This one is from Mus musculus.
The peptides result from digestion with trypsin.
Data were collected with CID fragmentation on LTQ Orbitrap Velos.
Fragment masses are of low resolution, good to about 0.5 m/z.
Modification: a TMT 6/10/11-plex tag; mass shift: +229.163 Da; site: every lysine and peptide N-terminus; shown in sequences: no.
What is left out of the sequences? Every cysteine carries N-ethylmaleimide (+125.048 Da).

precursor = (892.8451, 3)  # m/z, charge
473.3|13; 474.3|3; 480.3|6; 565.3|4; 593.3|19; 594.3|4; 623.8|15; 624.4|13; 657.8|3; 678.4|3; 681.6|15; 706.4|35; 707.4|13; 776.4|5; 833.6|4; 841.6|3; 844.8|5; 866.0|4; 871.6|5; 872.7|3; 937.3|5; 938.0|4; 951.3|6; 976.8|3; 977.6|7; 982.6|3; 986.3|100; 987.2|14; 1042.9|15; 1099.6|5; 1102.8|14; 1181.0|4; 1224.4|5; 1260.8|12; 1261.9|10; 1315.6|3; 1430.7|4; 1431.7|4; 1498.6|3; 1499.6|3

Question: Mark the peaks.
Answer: 473.3: y2 +PK, 776.4: y5 +SSE, 623.8: y7²⁺ +KI, 681.6: y8²⁺ +D, 986.3: y14²⁺, 1042.9: y15²⁺ +L, 480.3: b2 +SY, 593.3: b3 +L, 706.4: b4 +L, 1099.6: b8, 1315.6: b10 +TD, 1430.7: b11 +D, 1102.8: b16²⁺, 565.3: a3, 678.4: a4, 474.3: y2+i, 594.3: b3+i, 707.4: b4+i, 1431.7: b11+i

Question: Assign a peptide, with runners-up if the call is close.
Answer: SYLLPPAQTDDKISSEPK (high)

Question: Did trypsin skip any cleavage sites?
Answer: 1; cleavage was missed after K12.